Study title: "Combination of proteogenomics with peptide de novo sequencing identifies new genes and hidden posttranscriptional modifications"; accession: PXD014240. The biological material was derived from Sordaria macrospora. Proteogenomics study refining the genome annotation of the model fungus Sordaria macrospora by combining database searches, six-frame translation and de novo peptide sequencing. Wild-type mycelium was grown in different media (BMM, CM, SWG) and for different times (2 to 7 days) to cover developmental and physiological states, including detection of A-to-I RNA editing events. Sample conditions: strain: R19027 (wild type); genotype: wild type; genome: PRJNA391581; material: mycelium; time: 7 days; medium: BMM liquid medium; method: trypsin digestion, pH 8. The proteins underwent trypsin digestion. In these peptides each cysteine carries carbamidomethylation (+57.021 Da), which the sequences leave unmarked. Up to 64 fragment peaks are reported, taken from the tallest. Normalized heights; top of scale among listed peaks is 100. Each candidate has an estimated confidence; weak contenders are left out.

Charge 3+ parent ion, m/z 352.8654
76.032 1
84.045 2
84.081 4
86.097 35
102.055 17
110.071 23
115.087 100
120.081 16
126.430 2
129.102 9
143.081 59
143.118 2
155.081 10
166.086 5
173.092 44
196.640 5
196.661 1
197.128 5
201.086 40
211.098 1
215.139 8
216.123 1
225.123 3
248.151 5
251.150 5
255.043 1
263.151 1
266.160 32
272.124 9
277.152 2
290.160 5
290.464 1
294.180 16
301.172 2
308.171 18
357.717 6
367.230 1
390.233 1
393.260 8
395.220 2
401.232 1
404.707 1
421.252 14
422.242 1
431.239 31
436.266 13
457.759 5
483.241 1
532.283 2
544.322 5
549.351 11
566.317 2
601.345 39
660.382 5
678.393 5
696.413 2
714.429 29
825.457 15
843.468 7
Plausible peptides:
* AAAELGIHKF	confident
PTMs: none
Formula: C49H77N13O13
Precursor mass error: -1.9 ppm
Explained intensity: 85%
From protein: NAD-dependent epimerase/dehydratase domain-containing protein (SMACR_08813, A0A8S8ZDX6)
Position in protein: 99-108
Protein's organism: Sordaria macrospora
Measured neutral mass: 1055.574 Da
Peptide ends: one end was not made by the enzyme
Interpreted peaks:
m/z 84.05: imm(E-H2O)
m/z 84.08: imm(K-NH3)
m/z 86.10: imm(L/I)
m/z 102.06: imm(E)
m/z 110.07: imm(H)
m/z 115.09: a2
m/z 120.08: imm(F)
m/z 143.08: b2
m/z 166.09: y1
m/z 173.09: int. AE-CO
m/z 201.09: int. AE
m/z 216.12: y3++
m/z 251.15: int. IH
m/z 266.16: int. HK
m/z 272.12: int. AAE
m/z 277.15: y2-NH3
m/z 294.18: y2
m/z 301.17: y5++
m/z 308.17: int. GIH
m/z 357.72: y6++
m/z 421.25: int. LGIH
m/z 422.24: y7++
m/z 431.24: y3
m/z 436.27: int. GIHK
m/z 457.76: y8++
m/z 544.32: y4
m/z 601.35: y5
m/z 714.43: y6
m/z 825.46: y7-H2O
m/z 843.47: y7